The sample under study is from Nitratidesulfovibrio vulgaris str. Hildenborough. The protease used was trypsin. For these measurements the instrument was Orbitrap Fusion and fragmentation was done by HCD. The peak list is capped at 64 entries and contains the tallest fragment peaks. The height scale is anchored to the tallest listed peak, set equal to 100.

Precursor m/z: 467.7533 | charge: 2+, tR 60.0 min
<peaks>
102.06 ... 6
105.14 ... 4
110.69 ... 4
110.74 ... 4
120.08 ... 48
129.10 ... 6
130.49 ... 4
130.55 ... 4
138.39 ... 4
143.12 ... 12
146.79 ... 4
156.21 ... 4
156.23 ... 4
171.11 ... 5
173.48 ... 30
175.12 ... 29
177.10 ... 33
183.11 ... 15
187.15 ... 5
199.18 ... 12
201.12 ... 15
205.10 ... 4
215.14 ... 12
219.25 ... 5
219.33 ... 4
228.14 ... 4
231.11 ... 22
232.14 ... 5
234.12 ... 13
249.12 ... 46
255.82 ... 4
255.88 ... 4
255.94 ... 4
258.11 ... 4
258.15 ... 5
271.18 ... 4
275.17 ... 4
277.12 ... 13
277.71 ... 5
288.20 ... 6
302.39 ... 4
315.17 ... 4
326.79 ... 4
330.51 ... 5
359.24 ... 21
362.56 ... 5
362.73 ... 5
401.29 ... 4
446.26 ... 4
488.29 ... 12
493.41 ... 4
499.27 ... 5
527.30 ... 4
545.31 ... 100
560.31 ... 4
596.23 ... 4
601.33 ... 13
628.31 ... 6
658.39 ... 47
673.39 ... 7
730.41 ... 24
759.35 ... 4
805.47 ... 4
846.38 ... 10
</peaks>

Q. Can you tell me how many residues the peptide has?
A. 8 residues in total.

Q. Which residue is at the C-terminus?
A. Arginine (R)

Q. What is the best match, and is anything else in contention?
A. EFLGEALR
How sure: confident, 99%

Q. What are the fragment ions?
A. 102.06 is a1+ | 120.08 is imm F | 143.12 is internal-LG-CO | 171.11 is internal-LG | 175.12 is y1+ | 249.12 is a2+ | 258.11 is internal-GEA | 271.18 is y2-NH3+ | 277.12 is b2+ | 288.20 is y2+ | 359.24 is y3+ | 488.29 is y4+ | 527.30 is y5-H2O+ | 545.31 is y5+ | 658.39 is y6+

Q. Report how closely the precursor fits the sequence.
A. The error is +0.1 ppm relative to the theoretical m/z of 467.7533.

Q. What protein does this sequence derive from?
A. Hpt domain protein/STAS domain protein (DVU_1431, Q72C53), residues 13 to 20.

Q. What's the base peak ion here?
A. m/z 545.31 is y5+: the last 5 residues (GEALR), charge 1+.